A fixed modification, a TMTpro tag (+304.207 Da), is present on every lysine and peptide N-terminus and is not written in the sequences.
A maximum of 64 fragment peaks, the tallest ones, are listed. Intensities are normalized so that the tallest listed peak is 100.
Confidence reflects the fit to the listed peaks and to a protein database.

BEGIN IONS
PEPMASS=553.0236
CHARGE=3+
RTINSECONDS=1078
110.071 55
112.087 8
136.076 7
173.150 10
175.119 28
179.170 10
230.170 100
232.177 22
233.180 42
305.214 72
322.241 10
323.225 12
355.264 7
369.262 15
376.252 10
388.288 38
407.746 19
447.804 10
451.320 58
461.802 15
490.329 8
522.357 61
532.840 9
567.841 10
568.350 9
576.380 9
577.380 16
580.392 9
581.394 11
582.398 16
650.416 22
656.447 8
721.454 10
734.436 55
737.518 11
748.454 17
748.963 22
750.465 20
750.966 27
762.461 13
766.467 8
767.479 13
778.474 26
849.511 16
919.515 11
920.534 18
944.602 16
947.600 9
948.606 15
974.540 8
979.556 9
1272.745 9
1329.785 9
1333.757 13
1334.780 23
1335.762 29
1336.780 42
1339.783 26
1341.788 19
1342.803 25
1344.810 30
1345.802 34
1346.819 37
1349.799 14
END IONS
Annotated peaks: tag ion 305.214, y2 522.357, y1 451.320, y6 778.474, y4 650.416, y7 849.511, b1²⁺ 369.262, b1 737.518, y5 721.454, b6²⁺ 532.840
Suggested sequence: KAAGAGAAK
Chance of being right: 0.99
Elemental formula: C55[13C]21H132N14[15N]6O19 | Theoretical neutral mass: 1656.0504 Da | Intensity explained: 22% | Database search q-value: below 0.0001 | Neutral mass: 1656.049 Da | Residues the ladder does not order: none

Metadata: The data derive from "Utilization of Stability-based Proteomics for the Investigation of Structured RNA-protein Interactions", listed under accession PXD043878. organism=Homo sapiens. Sample conditions: strain: LNCaP; material: nuclear lysate. Digestion: trypsin. Tandem mass spectra were obtained on Orbitrap Exploris 480 by means of HCD fragmentation.